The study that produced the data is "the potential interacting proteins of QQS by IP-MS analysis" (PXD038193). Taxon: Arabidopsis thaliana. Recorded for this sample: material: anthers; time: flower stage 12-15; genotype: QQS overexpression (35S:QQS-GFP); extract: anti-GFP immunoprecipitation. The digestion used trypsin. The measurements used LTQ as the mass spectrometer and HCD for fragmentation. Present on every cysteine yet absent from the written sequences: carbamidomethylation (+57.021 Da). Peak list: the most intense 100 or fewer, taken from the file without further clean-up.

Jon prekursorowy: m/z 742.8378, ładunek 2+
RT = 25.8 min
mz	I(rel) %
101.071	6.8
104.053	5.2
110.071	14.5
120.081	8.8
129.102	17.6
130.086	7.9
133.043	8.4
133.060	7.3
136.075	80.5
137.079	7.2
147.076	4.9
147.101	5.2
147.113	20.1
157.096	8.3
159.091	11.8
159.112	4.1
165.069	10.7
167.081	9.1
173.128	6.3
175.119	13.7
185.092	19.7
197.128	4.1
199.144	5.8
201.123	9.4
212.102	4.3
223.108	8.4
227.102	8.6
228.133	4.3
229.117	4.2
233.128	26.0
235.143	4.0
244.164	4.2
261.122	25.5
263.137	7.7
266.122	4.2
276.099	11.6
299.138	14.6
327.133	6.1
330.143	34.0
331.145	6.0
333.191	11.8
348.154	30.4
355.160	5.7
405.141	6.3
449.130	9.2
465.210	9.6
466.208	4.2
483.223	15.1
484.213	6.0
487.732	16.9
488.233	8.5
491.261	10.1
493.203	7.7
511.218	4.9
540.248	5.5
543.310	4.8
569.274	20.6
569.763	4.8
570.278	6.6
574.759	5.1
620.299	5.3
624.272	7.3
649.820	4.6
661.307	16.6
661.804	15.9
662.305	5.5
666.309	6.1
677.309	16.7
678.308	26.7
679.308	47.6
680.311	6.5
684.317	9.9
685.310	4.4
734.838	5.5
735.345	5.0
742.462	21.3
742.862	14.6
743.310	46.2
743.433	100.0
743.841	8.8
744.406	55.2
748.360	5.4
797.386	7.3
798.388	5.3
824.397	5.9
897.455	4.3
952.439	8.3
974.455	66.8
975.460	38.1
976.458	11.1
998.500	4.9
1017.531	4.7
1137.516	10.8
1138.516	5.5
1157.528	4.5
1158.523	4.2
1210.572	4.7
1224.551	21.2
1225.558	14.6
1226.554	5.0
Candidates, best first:
1) YPSYPEQEGTWK: 0.99
Mods: none
Elemental formula: C69H93N15O22
Calculated mass: 1483.6620 Da
Explained intensity: 47%
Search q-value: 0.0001
Neutral mass: 1483.661 Da
Order taken from the database: P5-E6, G9-T10
Ions assigned:
* 147.113 = y1
* 333.191 = y2
* 491.261 = y4
* 620.299 = y5
* 748.360 = y6
* 974.455 = y8
* 487.732 = y8²⁺
* 1137.516 = y9
* 1224.551 = y10
* 661.307 = y11²⁺
* 261.122 = b2
* 348.154 = b3
* 511.218 = b4
* 129.102 = y1-H2O
* 130.086 = y1-NH3
* 330.143 = b3-H2O
* 493.203 = b4-H2O
* 233.128 = a2
* 483.223 = a4
* 157.096 = int PS-CO
* 167.081 = int PS-H2O
* 185.092 = int PS
* 227.102 = int PE
* 355.160 = int PEQ
* 101.071 = imm Q
* 136.075 = imm Y
* 159.091 = imm W
* 137.079 = imm Y iso1
* 331.145 = b3-H2O iso1
* 488.233 = y8²⁺ iso1
* 661.804 = y11²⁺ iso1
* 662.305 = y11²⁺ iso2
* 975.460 = y8 iso1
* 976.458 = y8 iso2
* 1138.516 = y9 iso1
* 1225.558 = y10 iso1
* 1226.554 = y10 iso2